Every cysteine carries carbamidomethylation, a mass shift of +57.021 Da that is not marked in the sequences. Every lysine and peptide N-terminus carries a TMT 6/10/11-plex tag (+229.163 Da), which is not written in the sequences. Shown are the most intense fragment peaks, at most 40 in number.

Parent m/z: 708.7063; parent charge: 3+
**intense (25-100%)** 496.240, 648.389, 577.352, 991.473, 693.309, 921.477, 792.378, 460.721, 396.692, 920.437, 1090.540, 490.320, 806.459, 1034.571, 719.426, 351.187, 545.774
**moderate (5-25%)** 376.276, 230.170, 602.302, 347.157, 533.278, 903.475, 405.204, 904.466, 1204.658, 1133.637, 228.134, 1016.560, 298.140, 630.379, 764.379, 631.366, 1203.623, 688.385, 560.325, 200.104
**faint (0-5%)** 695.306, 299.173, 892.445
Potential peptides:
- SSECVQAVLDSAASNK (prob. 0.99)
Molecular formula: C82[13C]8H152N22[15N]2O32S
Precursor mass error: +1.7 ppm
Cleavages seen: 14 of 15
Precursor neutral mass: 2123.097 Da
Residues whose order the peaks leave open: S2-E3
Ions assigned: 200.10 QA internal, 228.13 VQ internal, 230.17 whole tag, 299.17 VQA internal, 376.28 y1, 490.32 y2, 533.28 b3, 560.33 y3-NH3, 577.35 y3, 630.38 y4-H2O, 631.37 y4-NH3, 648.39 y4, 693.31 b4, 719.43 y5, 764.38 a5, 792.38 b5, 806.46 y6, 892.45 a6, 903.48 y7-H2O, 904.47 y15²⁺, 920.44 b6, 921.48 y7, 991.47 b7, 1016.56 y8-H2O, 1034.57 y8, 1090.54 b8, 1133.64 y9, 1203.62 b9

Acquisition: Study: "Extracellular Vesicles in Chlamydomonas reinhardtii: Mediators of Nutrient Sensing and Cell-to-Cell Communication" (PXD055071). organism=Chlamydomonas reinhardtii. Recorded for this sample: material: extracellular vesicles from culture medium. Digest: trypsin. Instrument = Orbitrap Fusion; fragmentation = HCD.